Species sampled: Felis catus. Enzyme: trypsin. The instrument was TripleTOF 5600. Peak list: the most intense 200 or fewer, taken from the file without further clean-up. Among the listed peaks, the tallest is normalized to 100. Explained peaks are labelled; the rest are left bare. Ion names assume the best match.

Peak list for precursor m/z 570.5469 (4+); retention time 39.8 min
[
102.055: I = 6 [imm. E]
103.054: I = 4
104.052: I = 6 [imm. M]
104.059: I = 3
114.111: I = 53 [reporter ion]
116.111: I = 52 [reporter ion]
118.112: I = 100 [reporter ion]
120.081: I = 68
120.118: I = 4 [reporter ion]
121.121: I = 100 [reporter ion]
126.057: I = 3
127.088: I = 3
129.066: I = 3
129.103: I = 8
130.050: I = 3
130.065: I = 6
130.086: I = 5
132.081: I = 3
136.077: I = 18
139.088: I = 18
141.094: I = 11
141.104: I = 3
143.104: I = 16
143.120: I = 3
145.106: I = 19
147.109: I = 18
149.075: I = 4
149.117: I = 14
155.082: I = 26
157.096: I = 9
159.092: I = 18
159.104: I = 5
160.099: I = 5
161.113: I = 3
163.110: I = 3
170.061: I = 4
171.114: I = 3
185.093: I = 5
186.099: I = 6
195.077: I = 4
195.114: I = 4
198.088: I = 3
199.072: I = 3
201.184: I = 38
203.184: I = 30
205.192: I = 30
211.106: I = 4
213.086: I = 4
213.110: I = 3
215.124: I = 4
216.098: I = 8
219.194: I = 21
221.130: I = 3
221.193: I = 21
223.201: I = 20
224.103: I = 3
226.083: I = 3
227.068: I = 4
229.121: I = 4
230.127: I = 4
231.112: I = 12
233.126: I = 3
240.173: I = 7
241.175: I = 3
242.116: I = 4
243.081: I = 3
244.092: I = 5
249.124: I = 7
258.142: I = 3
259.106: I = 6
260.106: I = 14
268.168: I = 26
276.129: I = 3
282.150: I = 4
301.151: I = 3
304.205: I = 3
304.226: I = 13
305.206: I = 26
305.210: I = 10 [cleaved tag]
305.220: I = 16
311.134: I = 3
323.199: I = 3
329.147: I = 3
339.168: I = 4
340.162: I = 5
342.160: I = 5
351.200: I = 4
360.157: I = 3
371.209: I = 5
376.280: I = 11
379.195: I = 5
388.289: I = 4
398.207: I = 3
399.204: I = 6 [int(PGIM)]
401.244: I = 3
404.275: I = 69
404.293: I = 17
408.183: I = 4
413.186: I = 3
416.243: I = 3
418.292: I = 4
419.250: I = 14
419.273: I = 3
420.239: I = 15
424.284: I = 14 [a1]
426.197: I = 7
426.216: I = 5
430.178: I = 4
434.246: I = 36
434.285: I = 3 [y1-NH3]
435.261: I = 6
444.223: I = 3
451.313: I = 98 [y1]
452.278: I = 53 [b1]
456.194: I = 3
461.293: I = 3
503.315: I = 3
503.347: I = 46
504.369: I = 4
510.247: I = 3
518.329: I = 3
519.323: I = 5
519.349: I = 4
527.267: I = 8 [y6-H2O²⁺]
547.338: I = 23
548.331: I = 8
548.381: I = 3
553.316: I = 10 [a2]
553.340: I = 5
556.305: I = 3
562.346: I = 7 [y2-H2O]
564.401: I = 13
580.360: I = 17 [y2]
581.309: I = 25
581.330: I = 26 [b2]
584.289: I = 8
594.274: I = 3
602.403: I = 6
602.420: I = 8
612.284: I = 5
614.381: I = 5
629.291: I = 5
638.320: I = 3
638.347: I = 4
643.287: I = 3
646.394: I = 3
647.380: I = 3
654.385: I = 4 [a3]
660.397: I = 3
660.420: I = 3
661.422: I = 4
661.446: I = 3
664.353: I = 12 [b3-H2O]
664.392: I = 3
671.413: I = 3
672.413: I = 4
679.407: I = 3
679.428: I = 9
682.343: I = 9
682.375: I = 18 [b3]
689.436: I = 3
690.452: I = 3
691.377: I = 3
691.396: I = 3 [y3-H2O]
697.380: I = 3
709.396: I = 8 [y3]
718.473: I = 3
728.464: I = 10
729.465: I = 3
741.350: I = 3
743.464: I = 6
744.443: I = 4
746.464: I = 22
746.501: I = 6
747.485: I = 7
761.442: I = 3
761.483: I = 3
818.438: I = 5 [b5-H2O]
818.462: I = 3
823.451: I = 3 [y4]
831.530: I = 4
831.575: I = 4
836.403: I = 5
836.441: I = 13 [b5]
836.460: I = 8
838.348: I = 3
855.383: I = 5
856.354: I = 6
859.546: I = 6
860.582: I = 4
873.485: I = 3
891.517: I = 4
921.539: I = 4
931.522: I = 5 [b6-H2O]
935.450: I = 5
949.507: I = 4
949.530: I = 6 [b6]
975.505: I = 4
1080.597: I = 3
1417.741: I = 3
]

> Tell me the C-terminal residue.
Lysine [K].

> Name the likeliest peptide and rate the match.
[+304.2054]-FETPGIMQFTNEEK[+304.2054] (confidence 0.99)

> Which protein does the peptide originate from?
2-oxoglutarate dehydrogenase complex component E1 (OGDH, A0ABI7XWC9), residues 430 to 443.

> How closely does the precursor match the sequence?
Theory gives m/z 570.5514; the error is then -7.9 ppm.